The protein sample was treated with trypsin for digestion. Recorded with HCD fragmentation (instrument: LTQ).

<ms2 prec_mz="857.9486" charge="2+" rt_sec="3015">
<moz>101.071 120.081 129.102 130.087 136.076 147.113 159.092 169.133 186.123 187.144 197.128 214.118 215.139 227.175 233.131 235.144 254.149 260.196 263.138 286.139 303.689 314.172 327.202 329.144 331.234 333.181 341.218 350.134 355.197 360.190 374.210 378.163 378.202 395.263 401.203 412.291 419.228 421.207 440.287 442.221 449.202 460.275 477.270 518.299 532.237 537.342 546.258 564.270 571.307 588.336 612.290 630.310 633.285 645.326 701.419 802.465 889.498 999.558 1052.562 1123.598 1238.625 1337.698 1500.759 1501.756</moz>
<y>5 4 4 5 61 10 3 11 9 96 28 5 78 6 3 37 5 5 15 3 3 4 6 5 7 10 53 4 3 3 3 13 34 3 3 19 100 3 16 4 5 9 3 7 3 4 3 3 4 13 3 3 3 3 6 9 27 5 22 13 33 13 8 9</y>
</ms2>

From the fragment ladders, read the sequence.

Precursor record: m/z 857.9486 | charge 2+ | neutral mass 1713.883 Da.

Reading the y ions from the C-terminus, with water plus a proton (19.018) as the start:
y1 147.113: +128.095 = K
y2 260.196: +113.083 = L/I
y3 331.234: +71.038 = A
y4 460.275: +129.041 = E
y5 588.336: +128.061 = Q
y6 701.419: +113.083 = L/I
y7 802.465: +101.046 = T
y8 889.498: +87.033 = S
y9 1052.562: +163.064 = Y
y10 1123.598: +71.036 = A
y11 1238.625: +115.027 = D
y12 1337.698: +99.073 = V
y13 1500.759: +163.061 = Y
Remainder from the last y ion to MH+: 214.13 = possibly L/I + T (order not shown)

b-ion ladder, read starting at the N-terminus, from a single proton (1.007):
b2 215.139: +214.132 = possibly L/I + T (order not shown)
b3 378.202: +163.063 = Y
b4 477.270: +99.068 = V

The steps fix [gap 214.132]YVDAYSTLQEALK, where a mass stands for residues that they leave open. Mass does not tell L from I, so L stands for either.

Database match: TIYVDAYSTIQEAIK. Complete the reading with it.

The gap of 214.132 is TI, calculated 214.132.
Whole peptide: calculated 1713.883 Da, measured 1713.883.

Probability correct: 0.99
Ions assigned:
147.11,y1
260.20,y2
331.23,y3
460.28,y4
588.34,y5
701.42,y6
802.47,y7
889.50,y8
1052.56,y9
1123.60,y10
1238.63,y11
1337.70,y12
1500.76,y13
215.14,b2
378.20,b3
477.27,b4
129.10,y1-H2O
130.09,y1-NH3
571.31,y5-NH3
197.13,b2-H2O
360.19,b3-H2O
645.33,b6-H2O
187.14,a2
235.14,internal YV-CO
263.14,internal YV
286.14,internal VDA
314.17,internal EAI
329.14,internal QEA
350.13,internal DAY
378.16,internal YVD
449.20,internal YVDA
101.07,imm(Q)
136.08,imm(Y)
1501.76,y13 isotope